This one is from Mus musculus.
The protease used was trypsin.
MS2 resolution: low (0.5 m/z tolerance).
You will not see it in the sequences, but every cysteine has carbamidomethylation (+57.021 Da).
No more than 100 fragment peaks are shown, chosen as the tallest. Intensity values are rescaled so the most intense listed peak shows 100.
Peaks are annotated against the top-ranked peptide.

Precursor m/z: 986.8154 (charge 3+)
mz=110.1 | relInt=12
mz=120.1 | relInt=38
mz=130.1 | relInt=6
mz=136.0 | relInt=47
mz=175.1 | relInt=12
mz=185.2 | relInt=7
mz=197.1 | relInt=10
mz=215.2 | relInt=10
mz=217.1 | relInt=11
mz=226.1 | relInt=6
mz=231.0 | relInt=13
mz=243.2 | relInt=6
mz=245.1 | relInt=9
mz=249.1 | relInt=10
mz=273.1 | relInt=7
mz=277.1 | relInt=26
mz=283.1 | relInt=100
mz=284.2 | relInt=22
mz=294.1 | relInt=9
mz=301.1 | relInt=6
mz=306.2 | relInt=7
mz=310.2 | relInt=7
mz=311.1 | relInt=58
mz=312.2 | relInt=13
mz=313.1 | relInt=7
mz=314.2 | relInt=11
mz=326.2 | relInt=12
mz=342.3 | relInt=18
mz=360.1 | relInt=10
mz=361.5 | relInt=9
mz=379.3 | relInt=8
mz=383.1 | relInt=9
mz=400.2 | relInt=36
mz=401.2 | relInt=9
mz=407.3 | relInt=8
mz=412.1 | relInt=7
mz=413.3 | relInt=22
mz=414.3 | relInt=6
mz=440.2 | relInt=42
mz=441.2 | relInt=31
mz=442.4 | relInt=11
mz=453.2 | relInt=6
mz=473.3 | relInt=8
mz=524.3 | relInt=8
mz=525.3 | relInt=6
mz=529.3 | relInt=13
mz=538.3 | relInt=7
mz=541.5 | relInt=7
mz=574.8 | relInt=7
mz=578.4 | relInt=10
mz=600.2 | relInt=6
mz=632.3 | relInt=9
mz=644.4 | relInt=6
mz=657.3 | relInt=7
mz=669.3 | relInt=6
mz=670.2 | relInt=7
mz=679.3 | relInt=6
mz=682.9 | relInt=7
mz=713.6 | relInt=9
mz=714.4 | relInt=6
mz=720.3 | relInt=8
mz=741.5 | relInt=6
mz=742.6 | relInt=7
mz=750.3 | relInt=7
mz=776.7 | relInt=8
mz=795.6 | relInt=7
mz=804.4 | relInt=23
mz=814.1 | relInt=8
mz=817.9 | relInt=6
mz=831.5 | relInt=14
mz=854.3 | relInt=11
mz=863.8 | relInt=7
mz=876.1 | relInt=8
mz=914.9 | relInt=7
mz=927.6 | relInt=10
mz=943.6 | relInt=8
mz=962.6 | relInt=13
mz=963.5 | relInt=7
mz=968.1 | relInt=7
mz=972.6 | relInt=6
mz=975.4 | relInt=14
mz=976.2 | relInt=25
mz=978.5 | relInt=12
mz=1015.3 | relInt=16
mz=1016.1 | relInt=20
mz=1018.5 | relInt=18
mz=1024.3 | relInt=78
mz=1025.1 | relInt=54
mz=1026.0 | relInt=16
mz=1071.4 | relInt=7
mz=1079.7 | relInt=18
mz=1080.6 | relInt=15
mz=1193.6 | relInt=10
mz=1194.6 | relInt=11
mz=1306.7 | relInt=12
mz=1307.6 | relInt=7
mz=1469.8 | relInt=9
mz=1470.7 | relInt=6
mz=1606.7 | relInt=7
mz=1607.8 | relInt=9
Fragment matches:
175.1 y1 +R
400.2 y3 +PQ
529.3 y4 +E
657.3 y5 +K
831.5 y7 +SS
978.5 y8 +F
1193.6 y10 +NT
1306.7 y11 +L
1469.8 y12 +Y
1606.7 y13 +H
804.4 y13²⁺
975.4 y16²⁺ +PFV
1024.3 y17²⁺ +P
311.1 b2 +YF
440.2 b3 +E
277.1 b4²⁺ +I
1194.6 y20-H2O²⁺
817.9 b13-H2O²⁺
283.1 a2
412.1 a3
1079.7 y9 or y18-H2O²⁺
110.1 imm. H
120.1 imm. F
136.0 imm. Y
401.2 y3 13C
1307.6 y11 13C
1470.7 y12 13C
ID: YFEITEEPPFVHYLNTFSSKEPQR - 99%
Modifications: none
Theoretical neutral mass: 2957.4236 Da
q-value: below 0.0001
From protein: Coronin-6 (Coro6, Q920M5)
Protein positions: 293-316
Organism: Mus musculus
Measured neutral mass: 2957.424 Da
Residues the ladder does not order: Y1-F2, T5-E7, P9-V11, N15-T16, P22-Q23